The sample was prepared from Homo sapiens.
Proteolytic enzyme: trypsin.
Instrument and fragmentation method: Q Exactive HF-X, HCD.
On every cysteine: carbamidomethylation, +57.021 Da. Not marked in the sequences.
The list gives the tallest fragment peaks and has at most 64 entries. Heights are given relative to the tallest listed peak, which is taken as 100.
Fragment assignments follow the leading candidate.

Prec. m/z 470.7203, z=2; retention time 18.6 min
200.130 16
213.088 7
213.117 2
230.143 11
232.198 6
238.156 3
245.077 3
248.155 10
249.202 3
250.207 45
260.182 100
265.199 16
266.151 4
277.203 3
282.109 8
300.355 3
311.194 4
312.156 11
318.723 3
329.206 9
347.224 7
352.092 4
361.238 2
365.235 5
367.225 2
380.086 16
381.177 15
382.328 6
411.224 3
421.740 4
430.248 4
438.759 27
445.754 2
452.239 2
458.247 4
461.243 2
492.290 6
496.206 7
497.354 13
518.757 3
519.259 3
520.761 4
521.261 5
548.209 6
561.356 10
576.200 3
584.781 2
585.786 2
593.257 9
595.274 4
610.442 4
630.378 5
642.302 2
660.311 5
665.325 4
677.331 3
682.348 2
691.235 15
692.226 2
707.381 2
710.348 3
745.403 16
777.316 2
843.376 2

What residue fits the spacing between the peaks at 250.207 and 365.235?
The match is aspartate (D): gap 115.028, residue mass 115.027.

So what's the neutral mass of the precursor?
With 1.00728 as the proton mass, (m/z − 1.00728) × 2 = 939.426 Da.

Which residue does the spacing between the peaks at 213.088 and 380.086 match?
The step is 166.998; serine (S) with phosphorylation has residue mass 166.998 and matches it.

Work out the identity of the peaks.
250.207 (y2 +VK[Label:2H(4)]), 365.235 (y3 +D), 561.356 (y5 +PV), 843.376 (y7 +DS[Phospho]), 213.088 (b2 +PD), 380.086 (b3 +S[Phospho]), 691.235 (b6 +PVD), 232.198 (y2-H2O), 347.224 (y3-H2O), 630.378 (y6-H3PO4), 710.348 (y6-H2O), 745.403 (y7-H3PO4), 282.109 (b3-H3PO4), 593.257 (b6-H3PO4), 352.092 (a3), 312.156 (PVD internal), 411.224 (PVDV internal)

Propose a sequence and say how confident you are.
PDS[Phospho]PVDVK[Label:2H(4)] 99%

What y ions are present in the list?
y2, y3, y5 and y7.